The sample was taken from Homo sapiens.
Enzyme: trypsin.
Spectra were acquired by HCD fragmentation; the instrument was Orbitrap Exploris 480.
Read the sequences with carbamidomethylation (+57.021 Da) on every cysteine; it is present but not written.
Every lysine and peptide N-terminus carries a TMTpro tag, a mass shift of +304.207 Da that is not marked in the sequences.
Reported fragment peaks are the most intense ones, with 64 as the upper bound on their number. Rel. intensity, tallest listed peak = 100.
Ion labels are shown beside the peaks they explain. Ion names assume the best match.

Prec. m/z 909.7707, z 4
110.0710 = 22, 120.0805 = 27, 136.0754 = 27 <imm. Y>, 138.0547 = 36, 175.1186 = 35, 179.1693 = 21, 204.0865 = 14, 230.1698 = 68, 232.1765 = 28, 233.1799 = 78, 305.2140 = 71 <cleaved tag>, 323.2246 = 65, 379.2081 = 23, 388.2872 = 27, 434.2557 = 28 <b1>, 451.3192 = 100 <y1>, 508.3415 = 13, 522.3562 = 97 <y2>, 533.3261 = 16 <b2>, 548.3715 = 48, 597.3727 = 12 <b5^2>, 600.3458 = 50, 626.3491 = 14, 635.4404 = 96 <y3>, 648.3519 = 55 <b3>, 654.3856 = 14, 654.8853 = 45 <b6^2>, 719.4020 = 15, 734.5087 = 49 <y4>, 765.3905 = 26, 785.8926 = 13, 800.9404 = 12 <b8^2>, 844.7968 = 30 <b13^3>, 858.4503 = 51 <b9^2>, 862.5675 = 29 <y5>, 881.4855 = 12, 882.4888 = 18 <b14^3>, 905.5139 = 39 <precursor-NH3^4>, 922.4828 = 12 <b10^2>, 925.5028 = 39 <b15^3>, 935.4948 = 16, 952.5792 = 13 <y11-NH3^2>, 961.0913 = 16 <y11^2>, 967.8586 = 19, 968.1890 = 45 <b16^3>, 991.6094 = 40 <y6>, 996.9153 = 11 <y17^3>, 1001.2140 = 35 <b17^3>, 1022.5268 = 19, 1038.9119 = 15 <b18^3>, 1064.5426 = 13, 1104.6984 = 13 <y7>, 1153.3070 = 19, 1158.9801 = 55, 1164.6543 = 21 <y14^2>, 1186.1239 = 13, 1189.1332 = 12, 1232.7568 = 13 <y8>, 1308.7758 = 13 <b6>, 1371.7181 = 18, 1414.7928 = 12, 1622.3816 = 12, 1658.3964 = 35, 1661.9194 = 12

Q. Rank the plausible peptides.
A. EVDLKDYEDQQKQLEQVIAK (confidence 0.99)

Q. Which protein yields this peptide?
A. Fibrinogen alpha chain (FGA, P02671), residues 191 to 210.